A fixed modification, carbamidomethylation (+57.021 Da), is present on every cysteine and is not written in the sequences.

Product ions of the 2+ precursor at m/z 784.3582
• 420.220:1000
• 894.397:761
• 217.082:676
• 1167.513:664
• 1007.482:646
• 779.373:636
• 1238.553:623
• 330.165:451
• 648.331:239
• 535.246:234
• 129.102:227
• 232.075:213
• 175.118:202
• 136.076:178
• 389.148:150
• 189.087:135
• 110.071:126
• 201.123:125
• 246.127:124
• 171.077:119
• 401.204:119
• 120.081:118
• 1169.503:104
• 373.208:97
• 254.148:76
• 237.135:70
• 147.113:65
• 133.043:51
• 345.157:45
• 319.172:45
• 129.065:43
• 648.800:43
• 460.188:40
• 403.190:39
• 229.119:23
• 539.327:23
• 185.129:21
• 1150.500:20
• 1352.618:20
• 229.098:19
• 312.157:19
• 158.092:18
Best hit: TDIACLDMLDTGSR, probability 0.99
Modified residues: only the fixed ones
Calculated monoisotopic mass: 1566.7018 Da
Mass error: +0.0 ppm
Bonds covered: 11 of 13
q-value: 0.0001
Fragment annotation:
• 420.220:1000 [y4]
• 894.397:761 [y8]
• 217.082:676 [b2]
• 1167.513:664 [y10]
• 1007.482:646 [y9]
• 779.373:636 [y7]
• 1238.553:623 [y11]
• 330.165:451 [b3]
• 648.331:239 [y6]
• 535.246:234 [y5]
• 129.102:227 [n/a]
• 232.075:213 [AC internal]
• 175.118:202 [y1]
• 136.076:178 [n/a]
• 389.148:150 [CLD internal]
• 189.087:135 [a2]
• 110.071:126 [n/a]
• 201.123:125 [DI-CO internal]
• 246.127:124 [n/a]
• 171.077:119 [n/a]
• 401.204:119 [b4]
• 120.081:118 [n/a]
• 1169.503:104 [n/a]
• 373.208:97 [a4]
• 254.148:76 [n/a]
• 237.135:70 [n/a]
• 147.113:65 [n/a]
• 133.043:51 [immonium C(cam)]
• 345.157:45 [IAC internal]
• 319.172:45 [y3]
• 129.065:43 [n/a]
• 648.800:43 [n/a]
• 460.188:40 [DIAC internal]
• 403.190:39 [y4-NH3]
• 229.119:23 [DI internal]
• 539.327:23 [n/a]
• 185.129:21 [IA internal]
• 1150.500:20 [n/a]
• 1352.618:20 [n/a]
• 229.098:19 [n/a]
• 312.157:19 [b3-H2O]
• 158.092:18 [y1-NH3]

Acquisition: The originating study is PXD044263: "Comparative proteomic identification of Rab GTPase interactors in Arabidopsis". Sample species: Arabidopsis thaliana. Sample conditions: strain: Col-0; material: roots; treatment: naphthyl acetic acid; dose: 5 µM; time: 3 days after treatment (17 days growth); medium: 0.3x Murashige and Skoog, 1% sucrose, liquid; extract: anti-GFP co-immunoprecipitation of crosslinked microsomes. The proteins had been digested by trypsin. Recorded on Q Exactive.